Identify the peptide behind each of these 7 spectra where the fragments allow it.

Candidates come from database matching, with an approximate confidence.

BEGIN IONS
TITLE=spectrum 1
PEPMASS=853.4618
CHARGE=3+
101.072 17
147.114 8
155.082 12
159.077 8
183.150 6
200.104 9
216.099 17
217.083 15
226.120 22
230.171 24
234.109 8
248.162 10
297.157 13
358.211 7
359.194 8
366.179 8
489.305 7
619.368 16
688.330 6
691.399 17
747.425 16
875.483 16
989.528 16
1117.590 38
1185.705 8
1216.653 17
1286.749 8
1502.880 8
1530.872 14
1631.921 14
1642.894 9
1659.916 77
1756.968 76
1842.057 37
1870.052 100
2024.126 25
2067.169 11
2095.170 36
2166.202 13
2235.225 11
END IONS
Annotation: 234.109: y(2)+ +QS; 688.330: y(8)+; 1185.705: b(6)+; 1286.749: b(7)+ +T; 1530.872: b(9)+ +PF; 1659.916: b(10)+ +E; 1756.968: b(11)+ +P; 1870.052: b(12)+ +L; 2024.126: b(14)+ +PG; 2095.170: b(15)+ +A; 2166.202: b(16)+ +A; 216.099: y(2)-H2O+; 217.083: y(2)-NH3+; 1642.894: b(10)-NH3+; 2235.225: b(17)-H2O+; 1502.880: a(9)+; 1631.921: a(10)+; 1842.057: a(12)+; 2067.169: a(15)+; 155.082: internal PG; 159.077: internal AS; 200.104: internal AQ; 226.120: internal PGA; 297.157: internal PGAA; 101.072: imm Q; 230.171: whole tag
Candidate peptides:
* [+229.1629]-RPTDK[+229.1629]ETPFEPLPGAASAQS as its M+1 isotope, 99%
Bond coverage: 10 of 19
Protein's organism: Cupriavidus necator

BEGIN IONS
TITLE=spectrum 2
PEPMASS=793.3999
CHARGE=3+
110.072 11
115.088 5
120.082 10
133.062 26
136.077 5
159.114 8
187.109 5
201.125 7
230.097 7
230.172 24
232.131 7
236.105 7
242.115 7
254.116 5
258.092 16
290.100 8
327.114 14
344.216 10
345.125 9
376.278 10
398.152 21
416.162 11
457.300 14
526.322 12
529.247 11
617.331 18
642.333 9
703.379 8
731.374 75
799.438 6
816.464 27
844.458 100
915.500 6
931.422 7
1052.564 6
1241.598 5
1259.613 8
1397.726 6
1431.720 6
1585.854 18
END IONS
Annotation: 133.062: y(1)+ +N; 232.131: y(2)+ +V; 344.216: b(1)+ +[+229.1629]-N; 457.300: b(2)+ +L; 617.331: b(3)+ +C[+57.0215]; 731.374: b(4)+ +N; 844.458: b(5)+ +I; 1259.613: b(9)+; 1241.598: b(9)-H2O+; 703.379: a(4)+; 816.464: a(5)+; 159.114: internal SV-CO; 187.109: internal SV; 201.125: internal LS; 230.097: internal PC[+57.0215]-CO; 258.092: internal PC[+57.0215]; 290.100: internal SSD; 327.114: internal PC[+57.0215]S-H2O; 345.125: internal PC[+57.0215]S; 416.162: internal PC[+57.0215]SA; 529.247: internal PC[+57.0215]SAL; 642.333: internal PC[+57.0215]SALL; 230.172: whole tag
Candidate peptides:
* [+229.1629]-NLC[+57.0215]NIPC[+57.0215]SALLSSDITASVN, 90%
Precursor error: -1.8 ppm
Bond coverage: 8 of 19
Protein's organism: Gallus gallus

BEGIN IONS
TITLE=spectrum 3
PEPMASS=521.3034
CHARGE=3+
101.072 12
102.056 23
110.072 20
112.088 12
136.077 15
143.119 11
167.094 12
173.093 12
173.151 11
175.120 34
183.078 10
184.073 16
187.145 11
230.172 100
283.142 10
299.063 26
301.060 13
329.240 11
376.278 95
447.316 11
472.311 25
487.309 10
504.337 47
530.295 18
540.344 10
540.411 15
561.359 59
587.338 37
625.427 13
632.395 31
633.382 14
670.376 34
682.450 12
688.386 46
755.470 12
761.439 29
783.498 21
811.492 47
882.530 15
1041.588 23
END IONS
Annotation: 376.278: y(1)+ +K[+229.1629]; 504.337: y(2)+ +Q; 561.359: y(3)+ +G; 632.395: y(4)+ +A; 761.439: y(5)+ +E; 472.311: b(2)+ +NK[+229.1629]; 587.338: b(3)+ +D; 688.386: b(4)+ +T; 487.309: y(2)-NH3+; 670.376: b(4)-H2O+; 101.072: imm Q; 102.056: imm E; 230.172: whole tag
Candidate peptides:
* NK[+229.1629]DTIEAGQK[+229.1629], 99%
Precursor error: +0.4 ppm
Bond coverage: 8 of 9
Protein's organism: Cupriavidus necator

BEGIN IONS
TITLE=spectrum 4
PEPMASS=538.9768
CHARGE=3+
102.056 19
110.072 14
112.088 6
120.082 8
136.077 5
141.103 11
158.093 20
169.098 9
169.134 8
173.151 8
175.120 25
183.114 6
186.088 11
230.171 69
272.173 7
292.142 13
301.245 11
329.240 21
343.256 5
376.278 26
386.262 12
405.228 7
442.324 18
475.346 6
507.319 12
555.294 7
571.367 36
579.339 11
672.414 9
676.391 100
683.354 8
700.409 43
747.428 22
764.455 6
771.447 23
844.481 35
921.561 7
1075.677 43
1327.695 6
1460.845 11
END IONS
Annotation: 175.120: y(1)+ +R; 272.173: y(2)+ +P; 579.339: y(4)+ +H[+57.0215]I; 676.391: y(5)+ +P; 747.428: y(6)+ +A; 844.481: y(7)+ +P; 329.240: b(1)+ +[+229.1629]-V; 442.324: b(2)+ +I; 571.367: b(3)+ +E; 700.409: b(4)+ +E; 771.447: b(5)+ +A; 158.093: y(1)-NH3+; 301.245: a(1)+; 672.414: a(4)+; 141.103: internal AP-CO; 169.098: internal AP; 292.142: internal PH[+57.0215]; 405.228: internal PH[+57.0215]I; 102.056: imm E; 110.072: imm H; 112.088: imm R-NH3; 230.171: whole tag
Candidate peptides:
* [+229.1629]-VIEEAPAPH[+57.0215]IPR, 55%
* [+229.1629]-VLEEAPAPH[+57.0215]IPR, 20%
Mass alone cannot separate the I and L versions.

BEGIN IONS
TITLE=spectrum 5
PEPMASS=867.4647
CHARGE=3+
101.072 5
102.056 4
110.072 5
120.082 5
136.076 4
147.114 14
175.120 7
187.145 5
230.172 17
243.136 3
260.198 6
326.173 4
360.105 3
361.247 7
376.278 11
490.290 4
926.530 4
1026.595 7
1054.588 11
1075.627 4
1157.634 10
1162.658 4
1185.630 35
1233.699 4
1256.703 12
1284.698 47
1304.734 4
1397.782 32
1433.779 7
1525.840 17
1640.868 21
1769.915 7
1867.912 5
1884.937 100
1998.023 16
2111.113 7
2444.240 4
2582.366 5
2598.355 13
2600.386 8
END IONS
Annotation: 376.278: y(1)+ +K[+229.1629]; 1075.627: b(5)+; 1162.658: b(6)+ +S; 1233.699: b(7)+ +A; 1304.734: b(8)+ +A; 1433.779: b(9)+ +E; 102.056: imm E; 230.172: whole tag
Candidate peptides:
* [+229.1629]-EK[+229.1629]MVESAAEASEELMEK[+229.1629] as its M+2 isotope, 80%

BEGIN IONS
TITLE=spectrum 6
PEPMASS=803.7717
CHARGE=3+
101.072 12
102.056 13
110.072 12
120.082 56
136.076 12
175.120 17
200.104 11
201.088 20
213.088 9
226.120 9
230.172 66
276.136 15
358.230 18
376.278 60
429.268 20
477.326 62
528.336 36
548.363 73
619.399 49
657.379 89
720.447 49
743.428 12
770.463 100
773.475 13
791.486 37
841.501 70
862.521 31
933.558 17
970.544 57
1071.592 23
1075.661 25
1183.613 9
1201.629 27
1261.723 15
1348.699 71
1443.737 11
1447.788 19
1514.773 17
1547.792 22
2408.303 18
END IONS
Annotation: 175.120: y(1)+ +R; 743.428: y(7)+; 1075.661: b(5)+; 1261.723: b(7)+ +AD; 1447.788: b(9)+ +AD; 2408.303: parent+; 120.082: imm F; 136.076: imm Y; 230.172: whole tag
Candidate peptides:
* [+229.1629]-K[+229.1629]LPYDADADFAPVAMVAR as its M+1 isotope, 75%

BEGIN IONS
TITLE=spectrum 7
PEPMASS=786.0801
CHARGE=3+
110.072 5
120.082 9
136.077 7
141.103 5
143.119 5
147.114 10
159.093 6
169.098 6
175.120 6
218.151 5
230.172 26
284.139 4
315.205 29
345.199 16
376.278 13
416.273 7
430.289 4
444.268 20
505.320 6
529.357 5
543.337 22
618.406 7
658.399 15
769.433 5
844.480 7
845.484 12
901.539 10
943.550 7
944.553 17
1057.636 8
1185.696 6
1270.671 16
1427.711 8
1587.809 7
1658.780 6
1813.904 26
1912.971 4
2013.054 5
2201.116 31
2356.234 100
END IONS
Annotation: none
Candidate peptides: none found

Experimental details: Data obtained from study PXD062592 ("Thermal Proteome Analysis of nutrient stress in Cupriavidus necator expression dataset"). organism=Cupriavidus necator H16. The digesting enzyme was trypsin. Acquisition instrument: Q Exactive. Fragments with a clear isotope pattern were recalculated as singly charged ions.